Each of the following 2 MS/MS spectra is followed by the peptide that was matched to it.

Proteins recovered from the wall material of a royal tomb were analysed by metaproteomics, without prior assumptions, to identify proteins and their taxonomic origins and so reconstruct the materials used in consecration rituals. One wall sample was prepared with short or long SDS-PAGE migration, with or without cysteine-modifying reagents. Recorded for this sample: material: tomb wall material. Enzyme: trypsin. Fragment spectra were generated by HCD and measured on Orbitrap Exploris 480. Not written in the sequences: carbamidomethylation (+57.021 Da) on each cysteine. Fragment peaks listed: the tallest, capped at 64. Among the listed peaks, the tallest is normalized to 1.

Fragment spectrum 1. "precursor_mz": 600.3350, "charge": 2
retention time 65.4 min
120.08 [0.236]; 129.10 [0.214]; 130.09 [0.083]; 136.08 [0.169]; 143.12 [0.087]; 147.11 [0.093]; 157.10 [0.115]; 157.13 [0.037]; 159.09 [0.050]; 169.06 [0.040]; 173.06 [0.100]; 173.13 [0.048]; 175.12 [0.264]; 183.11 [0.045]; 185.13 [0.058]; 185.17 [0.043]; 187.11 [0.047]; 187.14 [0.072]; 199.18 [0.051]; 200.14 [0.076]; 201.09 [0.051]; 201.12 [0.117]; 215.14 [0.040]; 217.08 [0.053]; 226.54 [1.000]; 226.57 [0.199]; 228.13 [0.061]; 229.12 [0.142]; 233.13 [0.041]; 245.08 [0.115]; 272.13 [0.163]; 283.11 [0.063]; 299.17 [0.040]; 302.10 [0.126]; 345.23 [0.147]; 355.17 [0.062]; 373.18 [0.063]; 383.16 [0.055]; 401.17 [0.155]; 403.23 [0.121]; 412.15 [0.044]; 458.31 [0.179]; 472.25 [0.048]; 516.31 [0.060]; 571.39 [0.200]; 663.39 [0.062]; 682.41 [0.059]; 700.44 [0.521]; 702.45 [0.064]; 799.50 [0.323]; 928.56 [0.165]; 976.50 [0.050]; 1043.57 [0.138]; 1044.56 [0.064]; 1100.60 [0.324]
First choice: VGDEVEIIGLR
Est. probability: 0.99
Alternatives: -
Error: -0.3 ppm | Order taken from the database: G9-L10
Fragment matches: a2 (129.10) | b2 (157.10) | internal GD (173.06) | y1 (175.12) | internal EV-CO (201.12) | internal DE-CO (217.08) | internal EV (229.12) | internal DE (245.08) | b3 (272.13) | internal GDE (302.10) | y3 (345.23) | a4 (373.18) | b4-H2O (383.16) | b4 (401.17) | y4 (458.31) | y5 (571.39) | y6 (700.44) | y7 (799.50) | y8 (928.56) | y9 (1043.57) | y10 (1100.60)

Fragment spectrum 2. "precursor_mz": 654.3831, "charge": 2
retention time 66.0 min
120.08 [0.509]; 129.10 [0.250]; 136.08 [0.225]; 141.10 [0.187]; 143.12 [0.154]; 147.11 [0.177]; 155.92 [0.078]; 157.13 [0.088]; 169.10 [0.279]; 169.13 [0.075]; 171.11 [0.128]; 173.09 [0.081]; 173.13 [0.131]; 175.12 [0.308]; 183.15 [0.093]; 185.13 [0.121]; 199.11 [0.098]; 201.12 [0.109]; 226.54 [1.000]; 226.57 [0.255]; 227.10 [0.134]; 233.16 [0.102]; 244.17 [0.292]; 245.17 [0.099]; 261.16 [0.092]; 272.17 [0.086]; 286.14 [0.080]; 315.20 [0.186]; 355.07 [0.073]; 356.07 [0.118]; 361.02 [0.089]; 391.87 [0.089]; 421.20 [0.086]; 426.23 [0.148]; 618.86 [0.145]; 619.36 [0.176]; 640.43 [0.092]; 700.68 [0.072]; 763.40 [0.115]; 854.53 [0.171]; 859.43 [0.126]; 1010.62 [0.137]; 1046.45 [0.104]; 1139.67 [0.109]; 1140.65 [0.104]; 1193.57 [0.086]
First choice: APEGVDVILVAPK
Est. probability: 0.99
Alternatives: -
Error: +1.5 ppm | Order taken from the database: G4-V5, D6-V7, I8-V10
Fragment matches: y1-H2O (129.10) | a2 (141.10) | y1 (147.11) | b2 (169.10) | y2 (244.17) | y3 (315.20) | y12++ (618.86) | y12++ isotope (619.36) | y6 (640.43) | b8-H2O (763.40) | y8 (854.53) | y10 (1010.62) | y11 (1139.67)